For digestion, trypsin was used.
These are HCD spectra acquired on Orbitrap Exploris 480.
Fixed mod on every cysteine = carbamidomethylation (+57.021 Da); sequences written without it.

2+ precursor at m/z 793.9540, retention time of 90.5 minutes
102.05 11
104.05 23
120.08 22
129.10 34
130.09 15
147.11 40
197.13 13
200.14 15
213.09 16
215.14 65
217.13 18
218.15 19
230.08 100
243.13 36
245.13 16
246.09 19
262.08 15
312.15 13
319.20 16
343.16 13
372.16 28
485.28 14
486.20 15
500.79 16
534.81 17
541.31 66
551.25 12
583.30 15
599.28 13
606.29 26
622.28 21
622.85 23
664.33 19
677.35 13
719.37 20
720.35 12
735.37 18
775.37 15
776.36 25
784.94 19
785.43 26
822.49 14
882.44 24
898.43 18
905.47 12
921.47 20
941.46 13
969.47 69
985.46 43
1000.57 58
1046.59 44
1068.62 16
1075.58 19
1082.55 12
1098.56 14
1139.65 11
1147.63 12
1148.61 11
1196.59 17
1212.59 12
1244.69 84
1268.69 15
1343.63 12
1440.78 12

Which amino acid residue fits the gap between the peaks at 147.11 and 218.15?
Observed difference: 71.04. Matching residue: alanine (A). Residue mass: 71.04.

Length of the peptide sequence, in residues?
The peptide is 15 residues long.

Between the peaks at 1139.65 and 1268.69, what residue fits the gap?
The two peaks differ by 129.04; this matches glutamate (E), residue mass 129.04.

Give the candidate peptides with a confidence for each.
- RVGIDPLAFVAETAK, highly likely

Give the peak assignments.
102.05 imm E, 120.08 imm F, 129.10 y1-H2O, 130.09 y1-NH3, 147.11 y1, 200.14 y2-H2O, 218.15 y2, 319.20 y3, 485.28 b9++, 534.81 b10++, 541.31 b5, 784.94 prec-H2O++, 785.43 prec-NH3++, 822.49 b8, 1046.59 y10, 1068.62 b10, 1139.65 b11, 1268.69 b12, 1440.78 b14
Further peaks fit a co-eluting peptide: EIMNLSYLAEQM[+15.9949]K, 2+, precursor 793.38. Ions: 243.13 b2, 551.25 y4, 622.28 y5, 735.37 y6, 898.43 y7, 985.46 y8, 1212.59 y10, 1343.63 y11